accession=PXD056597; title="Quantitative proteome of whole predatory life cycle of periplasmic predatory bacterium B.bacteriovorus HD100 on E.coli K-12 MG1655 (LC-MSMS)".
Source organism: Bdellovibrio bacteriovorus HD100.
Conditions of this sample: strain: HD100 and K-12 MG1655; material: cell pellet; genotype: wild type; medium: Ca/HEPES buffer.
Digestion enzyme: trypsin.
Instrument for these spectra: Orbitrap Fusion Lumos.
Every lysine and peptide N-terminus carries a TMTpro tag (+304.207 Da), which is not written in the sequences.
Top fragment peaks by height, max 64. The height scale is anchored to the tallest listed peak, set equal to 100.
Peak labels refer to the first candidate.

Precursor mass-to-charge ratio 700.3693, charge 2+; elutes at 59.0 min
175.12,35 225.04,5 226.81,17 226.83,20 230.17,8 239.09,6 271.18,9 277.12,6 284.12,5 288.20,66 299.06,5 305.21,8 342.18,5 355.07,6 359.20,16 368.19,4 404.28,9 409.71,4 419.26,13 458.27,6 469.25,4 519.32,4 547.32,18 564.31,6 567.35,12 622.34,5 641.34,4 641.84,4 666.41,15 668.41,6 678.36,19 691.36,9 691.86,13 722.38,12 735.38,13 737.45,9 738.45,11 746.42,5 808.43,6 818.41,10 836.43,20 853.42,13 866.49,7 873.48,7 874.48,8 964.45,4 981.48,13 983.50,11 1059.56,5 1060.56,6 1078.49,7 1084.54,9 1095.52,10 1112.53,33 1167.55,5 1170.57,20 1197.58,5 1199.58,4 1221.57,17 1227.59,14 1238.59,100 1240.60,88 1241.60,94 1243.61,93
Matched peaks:
175.12  y1 +R
288.20  y2 +I
564.31  y4 +FE
722.38  y6 +GT
853.42  y7 +M
981.48  y8 +Q
419.26  b1 +N
547.32  b2 +Q
678.36  b3 +M
735.38  b4 +G
836.43  b5 +T
983.50  b6 +F
1112.53  b7 +E
271.18  y2-NH3
964.45  y8-NH3
818.41  b5-H2O
1095.52  b7-NH3
519.32  a2
808.43  a5
1084.54  a7
691.36  precursor-H2O++
691.86  precursor-NH3++
305.21  whole tag
Candidate: NQMGTFEIR
Confidence: 99%
Molecular formula: C54[13C]7H99N15[15N]2O18S
Monoisotopic mass: 1398.7250 Da
Mass error: -0.7 ppm
Backbone bonds with an ion: 8 of 8
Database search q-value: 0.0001
Neutral mass: 1398.724 Da
Order taken from the database: none
Apparently also in the isolation window: VYVAETAGQGASTVVPSR/3 at m/z 699.38, with y3 359.20, y4 458.27, b2 567.35, b3 666.41, b4 737.45, b5 866.49, y9 873.48